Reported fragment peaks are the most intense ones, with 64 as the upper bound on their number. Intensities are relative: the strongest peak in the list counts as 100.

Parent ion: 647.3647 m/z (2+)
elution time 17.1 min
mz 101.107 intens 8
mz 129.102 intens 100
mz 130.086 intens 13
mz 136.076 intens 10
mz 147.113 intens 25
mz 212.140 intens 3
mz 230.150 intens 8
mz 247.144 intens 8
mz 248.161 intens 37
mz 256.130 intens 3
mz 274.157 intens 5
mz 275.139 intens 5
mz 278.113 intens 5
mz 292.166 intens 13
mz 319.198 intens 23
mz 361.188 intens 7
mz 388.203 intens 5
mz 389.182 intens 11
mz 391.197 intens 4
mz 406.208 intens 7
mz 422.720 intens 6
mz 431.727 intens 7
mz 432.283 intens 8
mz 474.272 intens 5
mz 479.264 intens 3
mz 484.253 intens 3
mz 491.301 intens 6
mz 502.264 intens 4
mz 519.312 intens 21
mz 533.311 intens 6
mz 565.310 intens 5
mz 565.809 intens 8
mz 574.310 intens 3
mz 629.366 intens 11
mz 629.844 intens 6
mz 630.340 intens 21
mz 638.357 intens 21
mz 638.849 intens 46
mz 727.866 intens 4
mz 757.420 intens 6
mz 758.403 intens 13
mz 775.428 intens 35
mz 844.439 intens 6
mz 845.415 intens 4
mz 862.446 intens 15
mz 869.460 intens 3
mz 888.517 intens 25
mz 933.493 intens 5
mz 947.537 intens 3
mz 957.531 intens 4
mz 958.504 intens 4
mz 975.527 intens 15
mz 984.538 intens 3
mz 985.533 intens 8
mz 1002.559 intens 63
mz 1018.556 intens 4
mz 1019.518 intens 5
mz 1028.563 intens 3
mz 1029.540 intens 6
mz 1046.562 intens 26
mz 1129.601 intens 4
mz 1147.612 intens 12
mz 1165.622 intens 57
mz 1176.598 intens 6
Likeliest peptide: KYNLQQSLATK
Confidence: 99%
Chemical formula: C57H96N16O18 | Calculated monoisotopic mass: 1292.7089 Da | Backbone bonds with an ion: 9 of 10 | Organism: Cellulophaga lytica | Neutral mass: 1292.715 Da | Residues whose order the peaks leave open: none
Peak identities:
mz 101.107 intens 8 a1
mz 129.102 intens 100 y1-H2O
mz 130.086 intens 13 y1-NH3
mz 136.076 intens 10 Y immonium
mz 147.113 intens 25 y1
mz 212.140 intens 3 ?
mz 230.150 intens 8 y2-H2O
mz 247.144 intens 8 ?
mz 248.161 intens 37 y2
mz 256.130 intens 3 ?
mz 274.157 intens 5 b2-H2O
mz 275.139 intens 5 b2-NH3
mz 278.113 intens 5 internal YN
mz 292.166 intens 13 b2
mz 319.198 intens 23 y3
mz 361.188 intens 7 ?
mz 388.203 intens 5 ?
mz 389.182 intens 11 b3-NH3
mz 391.197 intens 4 internal YNL
mz 406.208 intens 7 b3
mz 422.720 intens 6 b7-H2O 2+
mz 431.727 intens 7 b7 2+
mz 432.283 intens 8 y4
mz 474.272 intens 5 ?
mz 479.264 intens 3 b8-H2O 2+
mz 484.253 intens 3 internal NLQQ
mz 491.301 intens 6 ?
mz 502.264 intens 4 b4-NH3
mz 519.312 intens 21 y5
mz 533.311 intens 6 ?
mz 565.310 intens 5 b10-H2O 2+
mz 565.809 intens 8 ?
mz 574.310 intens 3 b10 2+
mz 629.366 intens 11 y6-H2O
mz 629.844 intens 6 ?
mz 630.340 intens 21 ?
mz 638.357 intens 21 precursor-H2O 2+
mz 638.849 intens 46 precursor-NH3 2+
mz 727.866 intens 4 ?
mz 757.420 intens 6 y7-H2O
mz 758.403 intens 13 y7-NH3
mz 775.428 intens 35 y7
mz 844.439 intens 6 b7-H2O
mz 845.415 intens 4 b7-NH3
mz 862.446 intens 15 b7
mz 869.460 intens 3 ?
mz 888.517 intens 25 y8
mz 933.493 intens 5 ?
mz 947.537 intens 3 a8
mz 957.531 intens 4 ?
mz 958.504 intens 4 b8-NH3
mz 975.527 intens 15 b8
mz 984.538 intens 3 ?
mz 985.533 intens 8 y9-NH3
mz 1002.559 intens 63 y9
mz 1018.556 intens 4 ?
mz 1019.518 intens 5 ?
mz 1028.563 intens 3 b9-H2O
mz 1029.540 intens 6 b9-NH3
mz 1046.562 intens 26 b9
mz 1129.601 intens 4 b10-H2O
mz 1147.612 intens 12 b10
mz 1165.622 intens 57 y10
mz 1176.598 intens 6 ?

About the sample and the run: The study covers Cellulophaga lytica and Pseudosulfitobacter pseudonitzschiae. The peptides result from digestion with trypsin. The fragmentation method was HCD, and the measurements were made on Orbitrap Exploris 480.